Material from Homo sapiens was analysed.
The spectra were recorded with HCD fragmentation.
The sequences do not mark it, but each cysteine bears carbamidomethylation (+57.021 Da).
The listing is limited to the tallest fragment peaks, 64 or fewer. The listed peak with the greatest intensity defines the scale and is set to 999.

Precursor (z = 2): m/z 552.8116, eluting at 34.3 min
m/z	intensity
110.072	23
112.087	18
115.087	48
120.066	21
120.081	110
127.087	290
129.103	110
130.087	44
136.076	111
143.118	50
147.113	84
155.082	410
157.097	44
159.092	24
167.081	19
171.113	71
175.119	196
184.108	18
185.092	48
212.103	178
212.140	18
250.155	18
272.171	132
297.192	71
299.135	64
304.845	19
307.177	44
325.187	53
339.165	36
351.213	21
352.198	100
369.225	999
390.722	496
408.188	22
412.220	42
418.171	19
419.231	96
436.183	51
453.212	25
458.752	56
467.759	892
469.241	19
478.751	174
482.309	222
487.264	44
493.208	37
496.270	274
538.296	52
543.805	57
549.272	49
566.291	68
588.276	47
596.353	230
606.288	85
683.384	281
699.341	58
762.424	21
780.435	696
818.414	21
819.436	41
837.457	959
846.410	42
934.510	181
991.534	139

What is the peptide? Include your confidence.
1. LGPGPSNLPPR, 0.99

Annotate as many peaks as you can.
y1 +R at 175.119, y2 +P at 272.171, y3 +P at 369.225, y4 +L at 482.309, y5 +N at 596.353, y6 +S at 683.384, y7 +P at 780.435, y7^2 at 390.722, y8 +G at 837.457, y8^2 at 419.231, y9 +P at 934.510, y9^2 at 467.759, y10 +G at 991.534, y10^2 at 496.270, b2 +LG at 171.113, b4 +PG at 325.187, y3-H2O at 351.213, y3-NH3 at 352.198, y7-H2O at 762.424, y9-H2O^2 at 458.752, y10-H2O^2 at 487.264, b3-H2O at 250.155, b4-H2O at 307.177, b7-NH3 at 606.288, a2 at 143.118, a4 at 297.192, precursor-H2O^2 at 543.805, internal GP-CO at 127.087, internal GP at 155.082, internal PS-CO at 157.097, internal PS-H2O at 167.081, internal PS at 185.092, internal GPG at 212.103, internal PSN at 299.135, internal PGPS at 339.165, internal PSNL at 412.220, internal PGPSN at 453.212, internal PGPSNL at 566.291, imm(R-NH3) at 112.087